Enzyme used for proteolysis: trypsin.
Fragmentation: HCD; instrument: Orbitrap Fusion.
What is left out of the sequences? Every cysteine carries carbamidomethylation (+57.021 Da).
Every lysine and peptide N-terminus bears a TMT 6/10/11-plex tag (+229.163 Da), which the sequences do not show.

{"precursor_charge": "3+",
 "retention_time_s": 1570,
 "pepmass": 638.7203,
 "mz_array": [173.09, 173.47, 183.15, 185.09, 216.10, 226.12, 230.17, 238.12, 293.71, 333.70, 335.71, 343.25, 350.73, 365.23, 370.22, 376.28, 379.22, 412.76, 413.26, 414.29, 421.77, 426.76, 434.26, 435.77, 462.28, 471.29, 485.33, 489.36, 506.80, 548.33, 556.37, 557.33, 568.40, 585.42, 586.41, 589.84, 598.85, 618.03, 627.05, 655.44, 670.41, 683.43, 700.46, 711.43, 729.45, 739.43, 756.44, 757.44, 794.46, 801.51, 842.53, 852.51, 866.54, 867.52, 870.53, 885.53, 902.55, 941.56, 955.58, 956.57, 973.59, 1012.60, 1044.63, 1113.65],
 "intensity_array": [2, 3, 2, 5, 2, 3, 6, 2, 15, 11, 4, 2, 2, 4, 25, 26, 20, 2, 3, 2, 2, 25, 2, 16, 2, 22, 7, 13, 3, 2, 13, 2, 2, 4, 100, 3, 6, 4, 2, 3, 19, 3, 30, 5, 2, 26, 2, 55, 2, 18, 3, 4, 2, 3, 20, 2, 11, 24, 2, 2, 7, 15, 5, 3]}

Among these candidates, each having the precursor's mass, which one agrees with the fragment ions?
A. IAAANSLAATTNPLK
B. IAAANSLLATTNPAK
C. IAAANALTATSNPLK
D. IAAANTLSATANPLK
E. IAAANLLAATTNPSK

Select A (IAAANSLAATTNPLK). Compare the matched b and y ions: 20 for A, 9 for B, 12 for C, 11 for D and 6 for E.

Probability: 99%
Peaks accounted for:
376.28  y1
489.36  y2
586.41  y3
293.71  y3 2+
700.46  y4
350.73  y4 2+
801.51  y5
902.55  y6
973.59  y7
1044.63  y8
343.25  b1
414.29  b2
485.33  b3
556.37  b4
670.41  b5
757.44  b6
870.53  b7
941.56  b8
1012.60  b9
1113.65  b10
568.40  y3-H2O
683.43  y4-NH3
885.53  y6-NH3
955.58  y7-H2O
956.57  y7-NH3
739.43  b6-H2O
852.51  b7-H2O
729.45  a6
842.53  a7
173.09  internal AT
216.10  internal TN
230.17  tag ion